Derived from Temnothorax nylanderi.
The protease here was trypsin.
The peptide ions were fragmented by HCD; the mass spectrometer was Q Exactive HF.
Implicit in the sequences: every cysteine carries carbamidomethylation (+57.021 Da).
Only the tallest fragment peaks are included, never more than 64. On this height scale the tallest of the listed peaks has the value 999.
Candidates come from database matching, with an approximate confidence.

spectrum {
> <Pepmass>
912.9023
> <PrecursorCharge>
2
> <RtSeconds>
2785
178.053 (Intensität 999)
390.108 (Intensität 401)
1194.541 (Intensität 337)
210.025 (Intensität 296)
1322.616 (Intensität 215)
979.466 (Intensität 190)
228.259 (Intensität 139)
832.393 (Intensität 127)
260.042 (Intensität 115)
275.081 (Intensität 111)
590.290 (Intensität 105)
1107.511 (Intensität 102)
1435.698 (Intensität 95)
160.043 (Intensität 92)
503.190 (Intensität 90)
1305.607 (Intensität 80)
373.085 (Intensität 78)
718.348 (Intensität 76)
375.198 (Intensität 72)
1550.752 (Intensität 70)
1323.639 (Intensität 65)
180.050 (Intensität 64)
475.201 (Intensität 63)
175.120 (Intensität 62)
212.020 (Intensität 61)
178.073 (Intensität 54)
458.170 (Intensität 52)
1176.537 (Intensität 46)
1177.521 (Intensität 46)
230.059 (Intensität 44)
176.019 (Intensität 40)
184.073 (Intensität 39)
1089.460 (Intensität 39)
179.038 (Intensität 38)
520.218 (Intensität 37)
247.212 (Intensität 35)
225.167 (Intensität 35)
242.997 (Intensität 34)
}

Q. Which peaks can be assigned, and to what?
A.
390.108: b3
1194.541: y10
1322.616: y11
979.466: y8
832.393: y7
275.081: b2
590.290: y5
1107.511: y9
1435.698: y12
503.190: b4
1305.607: y11-NH3
373.085: b3-NH3
718.348: y6
375.198: y3
175.120: y1
1176.537: y10-H2O
1177.521: y10-NH3
1089.460: b9-H2O

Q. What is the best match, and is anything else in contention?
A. CNDLQSQFNQSQAER
Confidence: 0.99